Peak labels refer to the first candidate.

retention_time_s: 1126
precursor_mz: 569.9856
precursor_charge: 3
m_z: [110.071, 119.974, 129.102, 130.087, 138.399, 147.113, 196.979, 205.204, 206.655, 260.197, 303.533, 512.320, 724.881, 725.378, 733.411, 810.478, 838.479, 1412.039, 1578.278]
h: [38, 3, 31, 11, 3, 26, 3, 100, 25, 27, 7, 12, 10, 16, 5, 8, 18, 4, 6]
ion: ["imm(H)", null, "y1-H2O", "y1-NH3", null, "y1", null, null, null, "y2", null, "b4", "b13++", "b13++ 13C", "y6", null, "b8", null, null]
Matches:
- IRLEPSAAHTKEDLK (90%)
Modified residues: none
Monoisotopic mass: 1706.9315 Da
Matched intensity: 55%
Backbone bonds with an ion: 5 of 14
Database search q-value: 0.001
Protein match: 8-amino-7-ketopelargonate synthase (PFDSM3638_01260, A0A5C0XNH4)
Species: Pyrococcus furiosus

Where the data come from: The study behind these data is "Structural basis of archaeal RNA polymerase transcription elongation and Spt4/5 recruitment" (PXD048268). Derived from Pyrococcus furiosus. Cleaved with trypsin. Spectra were acquired on Q Exactive HF.